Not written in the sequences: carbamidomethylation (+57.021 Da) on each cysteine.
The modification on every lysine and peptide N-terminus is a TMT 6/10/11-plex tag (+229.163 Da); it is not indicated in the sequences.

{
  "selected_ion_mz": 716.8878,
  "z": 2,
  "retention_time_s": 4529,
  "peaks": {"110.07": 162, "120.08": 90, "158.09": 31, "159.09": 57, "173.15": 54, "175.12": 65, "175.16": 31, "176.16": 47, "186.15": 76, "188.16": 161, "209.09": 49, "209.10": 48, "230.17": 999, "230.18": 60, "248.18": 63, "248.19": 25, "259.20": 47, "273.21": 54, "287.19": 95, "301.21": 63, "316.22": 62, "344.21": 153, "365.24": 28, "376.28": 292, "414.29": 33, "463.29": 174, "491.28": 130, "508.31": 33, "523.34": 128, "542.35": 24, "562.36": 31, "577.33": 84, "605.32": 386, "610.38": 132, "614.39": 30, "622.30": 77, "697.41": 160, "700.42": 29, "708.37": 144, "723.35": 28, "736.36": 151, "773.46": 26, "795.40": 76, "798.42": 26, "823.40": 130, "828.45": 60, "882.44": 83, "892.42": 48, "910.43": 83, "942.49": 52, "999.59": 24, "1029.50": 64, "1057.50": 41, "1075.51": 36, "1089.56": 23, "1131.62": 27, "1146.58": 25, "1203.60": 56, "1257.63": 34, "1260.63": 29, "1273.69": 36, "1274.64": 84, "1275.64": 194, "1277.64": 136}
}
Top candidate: GGFNMSSFK (near certain)
Modified residues: only the fixed ones; Chemical formula: C59[13C]8H103N13[15N]2O17S; Theoretical neutral mass: 1431.7586 Da; Precursor mass error: +1.7 ppm; From protein: Galectin-2 (LGALS2, P05162); Protein positions: 121-129; Organism: Homo sapiens
Labelled peaks: 230.17 is intact tag | 605.32 is b4 | 376.28 is y1 | 463.29 is a3 | 697.41 is y4 | 344.21 is b2 | 736.36 is b5 | 708.37 is precursor-NH3++ | 610.38 is y3 | 491.28 is b3 | 823.40 is b6 | 523.34 is y2 | 287.19 is b1 | 120.08 is imm(F) | 577.33 is a4 | 910.43 is b7 | 882.44 is a7 | 795.40 is a6 | 1029.50 is a8 | 316.22 is a2 | 828.45 is y5 | 942.49 is y6 | 892.42 is b7-H2O | 259.20 is a1 | 1057.50 is b8 | 1146.58 is y8 | 1089.56 is y7

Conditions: The biological material was derived from Homo sapiens. Sample details: run type: fraction series; material: cells; fraction: 8. The protease used was trypsin. The instrument in this experiment was Q Exactive HF; ions were fragmented by HCD.